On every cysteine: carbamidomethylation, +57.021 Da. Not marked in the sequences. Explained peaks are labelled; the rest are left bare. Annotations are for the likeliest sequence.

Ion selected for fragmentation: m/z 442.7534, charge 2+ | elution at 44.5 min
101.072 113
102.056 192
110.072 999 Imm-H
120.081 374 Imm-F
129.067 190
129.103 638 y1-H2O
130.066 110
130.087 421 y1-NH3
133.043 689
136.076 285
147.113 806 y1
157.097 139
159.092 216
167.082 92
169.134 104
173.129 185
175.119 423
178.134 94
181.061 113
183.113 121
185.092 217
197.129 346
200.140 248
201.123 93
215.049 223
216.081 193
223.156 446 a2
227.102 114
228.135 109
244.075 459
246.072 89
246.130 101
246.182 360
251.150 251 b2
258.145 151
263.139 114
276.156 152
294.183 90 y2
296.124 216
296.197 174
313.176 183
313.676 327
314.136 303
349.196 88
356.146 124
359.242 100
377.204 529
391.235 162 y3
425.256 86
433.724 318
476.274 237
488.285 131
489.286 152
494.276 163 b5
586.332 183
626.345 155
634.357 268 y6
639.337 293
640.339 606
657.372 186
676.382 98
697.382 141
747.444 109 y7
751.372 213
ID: HIVGSPFK
Reliability: confident, 98%
Molecular formula: C42H65N11O10 | Monoisotopic mass: 883.4916 Da | Precursor error: +0.7 ppm | Intensity explained: 30% | Bonds covered: 5 of 7 | Neutral mass: 883.492 Da | Residues whose order the peaks leave open: V3-S5

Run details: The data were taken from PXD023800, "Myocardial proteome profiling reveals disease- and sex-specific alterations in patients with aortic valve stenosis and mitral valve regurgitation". Origin (species): Homo sapiens. Recorded for this sample: run type: pooled QC; method: Q Exactive HF-X, label-free data-dependent acquisition, unfractionated. Proteolysis was carried out with trypsin. Spectra were acquired by HCD fragmentation.